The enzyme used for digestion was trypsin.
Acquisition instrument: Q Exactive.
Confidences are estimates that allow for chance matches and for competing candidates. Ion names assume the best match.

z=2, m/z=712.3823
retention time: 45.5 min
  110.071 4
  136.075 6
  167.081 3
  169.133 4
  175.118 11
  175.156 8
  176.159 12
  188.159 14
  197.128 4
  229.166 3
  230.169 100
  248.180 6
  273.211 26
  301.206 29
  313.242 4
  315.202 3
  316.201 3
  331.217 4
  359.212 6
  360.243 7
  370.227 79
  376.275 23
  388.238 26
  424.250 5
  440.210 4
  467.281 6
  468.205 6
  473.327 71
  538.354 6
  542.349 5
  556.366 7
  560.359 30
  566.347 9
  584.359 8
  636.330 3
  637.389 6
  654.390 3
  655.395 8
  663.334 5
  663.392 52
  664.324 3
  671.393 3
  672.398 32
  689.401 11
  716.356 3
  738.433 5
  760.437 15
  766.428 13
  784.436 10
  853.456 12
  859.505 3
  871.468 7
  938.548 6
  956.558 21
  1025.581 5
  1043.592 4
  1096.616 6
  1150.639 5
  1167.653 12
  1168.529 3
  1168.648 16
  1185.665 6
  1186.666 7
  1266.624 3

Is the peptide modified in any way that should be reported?
Yes, record a TMT 6/10/11-plex tag on the N-terminus, phosphorylation on S2 and a TMT 6/10/11-plex tag on K9.

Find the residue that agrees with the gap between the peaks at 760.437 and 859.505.
The match is valine (V): gap 99.068, residue mass 99.068.

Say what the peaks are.
- y1, 376.275
- y2, 473.327
- y3, 560.359
- y4, 689.401
- y5, 760.437
- y6, 859.505
- y7, 956.558
- b1, 301.206
- b2, 468.205
- b4, 664.324
- y3-H2O, 542.349
- y4-H2O, 671.393
- y7-H2O, 938.548
- y8-H3PO4, 1025.581
- b2-H3PO4, 370.227
- b3-H3PO4, 467.281
- b4-H3PO4, 566.347
- b5-H3PO4, 637.389
- b6-H3PO4, 766.428
- b7-H3PO4, 853.456
- a1, 273.211
- a2, 440.210
- a4, 636.330
- parent-H3PO4++, 663.392
- internal PV-CO, 169.133
- internal PV, 197.128
- whole tag, 230.169

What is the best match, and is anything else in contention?
[TMT6plex]-AS[Phospho]PVAESPK[TMT6plex]
Estimated probability: 99%
Also possible: none found